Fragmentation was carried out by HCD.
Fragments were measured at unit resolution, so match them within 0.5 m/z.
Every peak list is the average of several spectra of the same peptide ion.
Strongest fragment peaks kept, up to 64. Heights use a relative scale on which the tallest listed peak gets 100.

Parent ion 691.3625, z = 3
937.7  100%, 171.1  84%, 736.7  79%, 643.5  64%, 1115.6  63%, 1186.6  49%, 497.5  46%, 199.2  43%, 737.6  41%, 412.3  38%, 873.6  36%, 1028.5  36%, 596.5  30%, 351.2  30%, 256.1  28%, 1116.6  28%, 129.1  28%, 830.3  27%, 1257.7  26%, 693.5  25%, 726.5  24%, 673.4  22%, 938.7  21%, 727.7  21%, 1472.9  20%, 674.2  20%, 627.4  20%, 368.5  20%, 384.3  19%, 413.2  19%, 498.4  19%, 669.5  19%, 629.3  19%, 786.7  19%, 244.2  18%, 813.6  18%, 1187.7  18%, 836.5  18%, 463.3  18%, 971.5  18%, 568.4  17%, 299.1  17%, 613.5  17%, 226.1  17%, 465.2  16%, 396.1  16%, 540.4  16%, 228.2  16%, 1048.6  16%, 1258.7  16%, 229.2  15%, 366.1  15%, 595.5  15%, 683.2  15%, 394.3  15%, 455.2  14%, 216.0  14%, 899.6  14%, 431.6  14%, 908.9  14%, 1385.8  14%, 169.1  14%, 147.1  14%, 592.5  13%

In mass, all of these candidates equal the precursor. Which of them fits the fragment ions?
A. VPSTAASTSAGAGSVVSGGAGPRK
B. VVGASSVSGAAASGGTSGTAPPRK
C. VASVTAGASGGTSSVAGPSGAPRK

B, peptide VVGASSVSGAAASGGTSGTAPPRK. The counts of b and y ions that match are 4 for A, 23 for B and 2 for C.

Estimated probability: 99%
Peak identities:
- y1, 147.1
- y4, 497.5
- y5, 568.4
- y6, 669.5
- y7, 726.5
- y8, 813.6
- y10, 971.5
- y11, 1028.5
- y12, 1115.6
- y13, 1186.6
- y14, 1257.7
- y14^2, 629.3
- y16, 1385.8
- y17, 1472.9
- y17^2, 736.7
- y18^2, 786.7
- y19^2, 830.3
- y20^2, 873.6
- y21^2, 908.9
- y22^2, 937.7
- b2, 199.2
- b3, 256.1
- y1-18, 129.1
- a2, 171.1
- a3, 228.2
- y16^2 or b18-18^2, 693.5
- y4+i, 498.4
- y12+i, 1116.6
- y13+i, 1187.7
- y14+i, 1258.7